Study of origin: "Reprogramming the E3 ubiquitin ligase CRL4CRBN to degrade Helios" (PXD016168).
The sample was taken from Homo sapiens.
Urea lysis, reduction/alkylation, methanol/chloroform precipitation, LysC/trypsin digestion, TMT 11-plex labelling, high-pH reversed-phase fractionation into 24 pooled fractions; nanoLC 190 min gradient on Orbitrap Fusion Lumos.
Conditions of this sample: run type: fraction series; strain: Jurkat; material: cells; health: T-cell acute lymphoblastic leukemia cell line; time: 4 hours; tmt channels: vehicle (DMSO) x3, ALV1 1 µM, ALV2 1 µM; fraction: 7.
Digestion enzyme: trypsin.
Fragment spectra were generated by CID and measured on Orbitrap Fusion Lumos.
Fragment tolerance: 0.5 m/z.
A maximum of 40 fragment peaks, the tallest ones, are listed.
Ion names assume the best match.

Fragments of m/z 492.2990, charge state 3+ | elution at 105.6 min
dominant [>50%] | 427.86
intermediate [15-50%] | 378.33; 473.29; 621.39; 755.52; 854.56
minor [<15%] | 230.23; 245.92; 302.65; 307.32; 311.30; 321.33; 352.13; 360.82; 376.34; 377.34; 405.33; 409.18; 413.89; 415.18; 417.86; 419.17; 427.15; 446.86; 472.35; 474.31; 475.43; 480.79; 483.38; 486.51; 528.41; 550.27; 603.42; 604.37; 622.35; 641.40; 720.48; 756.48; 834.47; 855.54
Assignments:
311.30 y3++
321.33 b4++
360.82 y4++
376.34 y1
377.34 y1 13C
378.33 b5++
417.86 y5++
427.86 b6++
472.35 y2-H2O
473.29 y2-NH3
528.41 b3
550.27 b8++
603.42 y3-H2O
604.37 y3-NH3
621.39 y3
622.35 y3 13C
641.40 b4
720.48 y4
755.52 b5
756.48 b5 13C
834.47 y5
854.56 b6
855.54 b6 13C
Call: [+229.1629]-GQLINVMNK[+229.1629]
Confidence: high
Monoisotopic mass: 1473.8743 Da
Share of listed intensity explained: 87%
Bonds covered: 5 of 8
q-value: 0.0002
Protein: Intersectin-2 (ITSN2, Q9NZM3)
Position in protein: 1151-1159
Order not fixed by the main ion series: G1-L3, M7-N8